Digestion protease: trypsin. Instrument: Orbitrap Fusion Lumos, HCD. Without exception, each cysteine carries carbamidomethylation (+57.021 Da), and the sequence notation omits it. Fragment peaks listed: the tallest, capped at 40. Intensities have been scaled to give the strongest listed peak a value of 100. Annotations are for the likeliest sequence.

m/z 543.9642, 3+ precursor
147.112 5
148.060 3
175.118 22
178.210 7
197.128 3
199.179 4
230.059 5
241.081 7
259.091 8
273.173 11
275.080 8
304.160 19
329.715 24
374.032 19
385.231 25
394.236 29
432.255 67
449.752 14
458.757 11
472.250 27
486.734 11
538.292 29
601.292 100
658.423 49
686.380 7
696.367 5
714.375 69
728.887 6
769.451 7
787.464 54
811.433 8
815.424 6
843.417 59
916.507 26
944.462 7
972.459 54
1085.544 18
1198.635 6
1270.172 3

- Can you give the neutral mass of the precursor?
  It is 1628.871 Da, since (m/z − 1.00728) × 3 gives that value.

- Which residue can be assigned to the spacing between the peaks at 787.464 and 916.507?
  Taking the difference yields 129.043, in agreement with glutamate (E), residue mass 129.043.

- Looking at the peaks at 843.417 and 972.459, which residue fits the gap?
  A residue mass of 129.043, that of glutamate (E), matches the observed gap of 129.042.

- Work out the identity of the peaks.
  175.118 y1 | 241.081 internal EE-18 | 259.091 internal EE | 273.173 y4^2 | 304.160 y2 | 329.715 y5^2 | 385.231 y6-18^2 | 394.236 y6^2 | 432.255 y3 | 449.752 y7-18^2 | 458.757 y7^2 | 472.250 b4 | 486.734 b8^2 | 538.292 precursor-17^3 | 601.292 b5 | 658.423 y5 | 686.380 a6 | 696.367 b6-18 | 714.375 b6 | 769.451 y6-18 | 787.464 y6 | 815.424 a7 | 843.417 b7 | 916.507 y7 | 944.462 a8 | 972.459 b8 | 1085.544 b9 | 1198.635 b10

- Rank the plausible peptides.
  RSVEELEELLKER
Posterior probability: 0.99
Could also be: none found

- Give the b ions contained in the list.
  b4, b5, b6, b7, b8, b9 and b10.

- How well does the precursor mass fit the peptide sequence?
  A theoretical m/z of 543.9651 puts the error at -1.6 ppm.

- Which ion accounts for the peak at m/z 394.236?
  The peak at m/z 394.236 belongs to y6^2, i.e. the last 6 residues (ELLKER), charge 2+.

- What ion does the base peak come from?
  The m/z 601.292 peak is b5, meaning the first 5 residues (RSVEE), charge 1+.